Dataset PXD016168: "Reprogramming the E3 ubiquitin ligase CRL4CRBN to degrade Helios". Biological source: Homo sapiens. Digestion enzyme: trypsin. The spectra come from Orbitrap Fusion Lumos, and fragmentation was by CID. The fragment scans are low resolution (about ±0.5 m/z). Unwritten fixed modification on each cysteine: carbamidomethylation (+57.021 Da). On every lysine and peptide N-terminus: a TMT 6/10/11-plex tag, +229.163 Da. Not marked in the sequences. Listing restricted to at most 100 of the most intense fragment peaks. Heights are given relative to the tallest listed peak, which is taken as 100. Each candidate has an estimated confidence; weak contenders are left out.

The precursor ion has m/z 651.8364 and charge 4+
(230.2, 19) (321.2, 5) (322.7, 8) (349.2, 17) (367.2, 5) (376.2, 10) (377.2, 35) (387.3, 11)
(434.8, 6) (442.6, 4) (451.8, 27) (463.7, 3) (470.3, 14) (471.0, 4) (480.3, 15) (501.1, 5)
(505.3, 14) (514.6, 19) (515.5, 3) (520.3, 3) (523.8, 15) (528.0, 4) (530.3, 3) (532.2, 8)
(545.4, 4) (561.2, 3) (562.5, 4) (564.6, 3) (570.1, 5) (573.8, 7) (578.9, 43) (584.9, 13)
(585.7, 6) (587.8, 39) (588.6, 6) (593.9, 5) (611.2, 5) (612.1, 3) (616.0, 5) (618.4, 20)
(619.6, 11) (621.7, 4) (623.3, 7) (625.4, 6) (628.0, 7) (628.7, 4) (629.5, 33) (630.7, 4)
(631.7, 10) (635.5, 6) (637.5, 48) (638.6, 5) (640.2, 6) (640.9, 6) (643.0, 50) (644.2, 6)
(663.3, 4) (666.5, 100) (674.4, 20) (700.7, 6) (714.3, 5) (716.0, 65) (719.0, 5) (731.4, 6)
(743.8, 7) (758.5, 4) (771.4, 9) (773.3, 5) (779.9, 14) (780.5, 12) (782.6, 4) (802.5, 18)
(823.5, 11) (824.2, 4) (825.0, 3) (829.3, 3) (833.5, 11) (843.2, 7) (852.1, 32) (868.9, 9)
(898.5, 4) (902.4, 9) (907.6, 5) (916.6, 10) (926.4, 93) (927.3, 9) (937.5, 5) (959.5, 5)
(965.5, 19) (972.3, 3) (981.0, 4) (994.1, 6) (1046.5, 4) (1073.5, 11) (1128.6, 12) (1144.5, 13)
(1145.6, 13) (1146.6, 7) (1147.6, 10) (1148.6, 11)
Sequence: HYNEEGSQVYNDAHILEK
Assignment confidence: 0.99
Next best: nothing close
Modifications: only the fixed ones; Calculated monoisotopic mass: 2603.3022 Da; Matched intensity: 42%; Backbone bonds with an ion: 16 of 17; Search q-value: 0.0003; Observed mass: 2603.316 Da; Stretches of unproven order: N11-D12
Assignments:
b1: 367.2
y1: 376.2
b4 2+: 387.3
b5 2+: 451.8
y6 2+: 470.3
b6 2+: 480.3
y2: 505.3
b7 2+: 523.8
b2: 530.3
y8 2+: 584.9
b8 2+: 587.8
y3: 618.4
b9 2+: 637.5
y9 2+: 666.5
y10 2+: 716.0
b10 2+: 719.0
y4: 731.4
b4: 773.3
y11 2+: 779.9
y12 2+: 823.5
b12 2+: 833.5
y13 2+: 852.1
b13 2+: 868.9
b5: 902.4
y14 2+: 916.6
b14 2+: 937.5
b6: 959.5
y15 2+: 981.0
b15 2+: 994.1
b7: 1046.5